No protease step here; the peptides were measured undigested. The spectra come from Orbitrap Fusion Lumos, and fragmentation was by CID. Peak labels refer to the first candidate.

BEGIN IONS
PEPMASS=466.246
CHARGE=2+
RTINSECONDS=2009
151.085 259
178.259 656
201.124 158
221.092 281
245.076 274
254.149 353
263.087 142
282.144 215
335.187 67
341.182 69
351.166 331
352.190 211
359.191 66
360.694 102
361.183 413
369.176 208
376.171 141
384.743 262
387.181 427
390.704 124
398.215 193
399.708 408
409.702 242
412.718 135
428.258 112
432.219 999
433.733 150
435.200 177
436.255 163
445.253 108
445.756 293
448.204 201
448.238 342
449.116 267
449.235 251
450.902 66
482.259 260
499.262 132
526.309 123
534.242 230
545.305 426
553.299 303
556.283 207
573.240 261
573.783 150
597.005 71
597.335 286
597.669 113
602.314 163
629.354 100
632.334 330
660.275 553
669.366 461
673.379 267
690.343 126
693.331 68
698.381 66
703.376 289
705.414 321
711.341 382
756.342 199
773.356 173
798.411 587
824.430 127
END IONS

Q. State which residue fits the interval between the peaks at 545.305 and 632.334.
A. The peaks are 87.029 apart, matching serine (S) with residue mass 87.032.

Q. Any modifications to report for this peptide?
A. No.

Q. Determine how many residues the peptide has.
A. Residues: 9.

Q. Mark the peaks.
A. 361.183 (y_3 +DRA), 432.219 (y_4 +A), 545.305 (y_5 +L), 632.334 (y_6 +S), 703.376 (y_7 +A), 352.190 (y_7^2+), 387.181 (b_4), 282.144 (b_3-H2O), 369.176 (b_4-H2O), 482.259 (b_5-H2O), 553.299 (b_6-H2O), 824.430 (b_8-H2O), 412.718 (b_8-H2O^2+), 201.124 (a_2), 359.191 (a_4)

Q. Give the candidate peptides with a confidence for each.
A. EVASLADRA
P(correct): 99%

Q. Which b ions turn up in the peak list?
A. b4.

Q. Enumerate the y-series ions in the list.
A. y3, y4, y5, y6 and y7.